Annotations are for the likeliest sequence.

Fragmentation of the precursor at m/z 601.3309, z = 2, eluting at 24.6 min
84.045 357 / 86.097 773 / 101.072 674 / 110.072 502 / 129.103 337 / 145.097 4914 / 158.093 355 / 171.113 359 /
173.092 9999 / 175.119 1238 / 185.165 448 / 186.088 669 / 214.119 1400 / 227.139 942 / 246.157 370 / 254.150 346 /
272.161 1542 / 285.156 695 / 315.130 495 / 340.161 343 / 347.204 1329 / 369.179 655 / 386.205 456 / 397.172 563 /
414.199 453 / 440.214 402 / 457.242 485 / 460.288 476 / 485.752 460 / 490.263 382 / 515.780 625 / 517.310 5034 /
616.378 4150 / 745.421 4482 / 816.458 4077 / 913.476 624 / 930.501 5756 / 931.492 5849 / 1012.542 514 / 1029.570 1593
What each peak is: E-H2O immonium 84.045; L/I immonium 86.097; a2 145.097; y1-NH3 158.093; int(AV) 171.113; b2 173.092; y1 175.119; int(NA) 186.088; int(VN) 214.119; y2 246.157; b3-H2O 254.150; b3 272.161; int(AVN) 285.156; int(NAE) 315.130; y3 347.204; b4-NH3 369.179; b4 386.205; int(VNAE) 414.199; b5-NH3 440.214; b5 457.242; y4 460.288; y5 517.310; y6 616.378; y7 745.421; y8 816.458; y9-NH3 913.476; y9 930.501; y9 isotope 931.492; y10-NH3 1012.542; y10 1029.570
Top hit: TAVNAEVGITAR, very strong, 99%
Modifications: none
Molecular formula: C50H88N16O18
Calculated monoisotopic mass: 1200.6463 Da
Bond coverage: 10 of 11
Observed mass: 1200.647 Da
Order taken from the database: T1-A2

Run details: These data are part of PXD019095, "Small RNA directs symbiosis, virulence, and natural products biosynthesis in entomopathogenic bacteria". This sample is of Photorhabdus laumondii origin. Cleavage enzyme: trypsin. What were the spectra measured on? Q Exactive.